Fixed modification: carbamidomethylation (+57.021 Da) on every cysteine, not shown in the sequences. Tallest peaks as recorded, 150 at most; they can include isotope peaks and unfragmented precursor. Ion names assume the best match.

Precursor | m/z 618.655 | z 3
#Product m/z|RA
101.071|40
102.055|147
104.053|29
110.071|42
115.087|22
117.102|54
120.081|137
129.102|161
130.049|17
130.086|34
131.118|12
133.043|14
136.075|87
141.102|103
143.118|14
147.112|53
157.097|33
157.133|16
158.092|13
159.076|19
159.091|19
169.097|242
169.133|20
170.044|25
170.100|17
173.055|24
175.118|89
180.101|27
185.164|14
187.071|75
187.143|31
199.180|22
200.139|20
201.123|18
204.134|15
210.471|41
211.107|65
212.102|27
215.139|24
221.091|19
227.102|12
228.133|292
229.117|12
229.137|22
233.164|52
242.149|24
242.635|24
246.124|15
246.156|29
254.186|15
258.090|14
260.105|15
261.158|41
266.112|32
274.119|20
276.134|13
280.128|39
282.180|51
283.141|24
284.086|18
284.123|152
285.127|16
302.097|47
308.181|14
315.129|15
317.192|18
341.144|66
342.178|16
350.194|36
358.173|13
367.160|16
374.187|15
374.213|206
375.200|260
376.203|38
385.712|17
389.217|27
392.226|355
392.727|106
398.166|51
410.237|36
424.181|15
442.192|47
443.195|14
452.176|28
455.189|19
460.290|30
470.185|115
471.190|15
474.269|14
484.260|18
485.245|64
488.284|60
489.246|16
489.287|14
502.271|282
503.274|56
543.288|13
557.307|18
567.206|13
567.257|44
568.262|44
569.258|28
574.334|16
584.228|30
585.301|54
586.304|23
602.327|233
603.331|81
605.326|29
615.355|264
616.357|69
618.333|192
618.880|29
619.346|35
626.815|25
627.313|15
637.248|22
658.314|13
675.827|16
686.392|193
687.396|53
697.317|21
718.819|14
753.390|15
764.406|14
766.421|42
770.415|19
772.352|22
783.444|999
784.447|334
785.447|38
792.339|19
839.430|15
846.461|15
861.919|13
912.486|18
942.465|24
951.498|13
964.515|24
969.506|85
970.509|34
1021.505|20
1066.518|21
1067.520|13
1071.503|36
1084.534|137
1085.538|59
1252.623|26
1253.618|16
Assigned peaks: 175.118 y1 +R; 246.156 y2 +A; 317.192 y3 +A; 374.213 y4 +G; 502.271 y5 +Q; 615.355 y6 +I; 308.181 y6^2+; 686.392 y7 +A; 783.444 y8 +P; 392.226 y8^2+; 912.486 y9 +E; 969.506 y10 +G; 1084.534 y11 +D; 1252.623 y13 +PA; 626.815 y13^2+; 228.133 b2 +VQ; 375.200 b3 +F; 488.284 b4 +I; 602.327 b5 +N; 770.415 b7 +PA; 942.465 b9 +DG; 1071.503 b10 +E; 158.092 y1-17; 485.245 y5-17; 766.421 y8-17; 951.498 y10-18; 1066.518 y11-18; 211.107 b2-17; 358.173 b3-17; 585.301 b5-17; 753.390 b7-17; 200.139 a2; 460.290 a4; 574.334 a5; 141.102 int PA-28; 159.076 int AD-28; 169.097 int PA; 173.055 int DG; 187.071 int AD; 212.102 int NP; 227.102 int EP; 233.164 int FI-28; 242.149 int IQ; 261.158 int FI; 276.134 int QF; 282.180 int PAI; 283.141 int NPA; 284.086 int DGE-18; 284.123 int PAD; 302.097 int DGE; 341.144 int PADG; 389.217 int QFI; 398.166 int NPAD; 410.237 int PAIQ; 470.185 int PADGE; 101.071 Imm-Q; 102.055 Imm-E; 120.081 Imm-F; 170.100 int PA M+1; 229.137 b2 M+1; 285.127 int PAD M+1; 376.203 b3 M+1; 392.727 y8^2+ M+1; 471.190 int PADGE M+1; 489.287 b4 M+1; 503.274 y5 M+1; 586.304 b5-17 M+1; 603.331 b5 M+1; 616.357 y6 M+1; 627.313 y13^2+ M+1; 687.396 y7 M+1; 784.447 y8 M+1; 785.447 y8 M+2; 970.509 y10 M+1; 1067.520 y11-18 M+1; 1085.538 y11 M+1; 1253.618 y13 M+1
Peptide: VQFINPADGEPAIQGAAR
ID confidence: 99%
Mods: none; Formula: C81H128N24O26; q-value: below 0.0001; Observed mass: 1852.943 Da; Residues whose order the peaks leave open: V1-Q2, P6-A7

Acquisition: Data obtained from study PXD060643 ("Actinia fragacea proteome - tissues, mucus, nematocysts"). Sampled organism(s): Actinia fragacea. Proteome survey of the sea anemone Actinia fragacea, comparing the venomous nematocyst extract with four tissues (acrorhagi, tentacles, mesenteric filaments, column) and mucus secretion. Nematocysts were isolated from pooled tentacles of specimen batches, and tissues and mucus were dissected from three specimens, to catalogue toxins, antimicrobial peptides and other bioactive proteins. Sample conditions: material: nematocysts; extract: SDT buffer protein extract, trypsin digest. Protease: trypsin. Measurements were performed with Q Exactive HF as the instrument.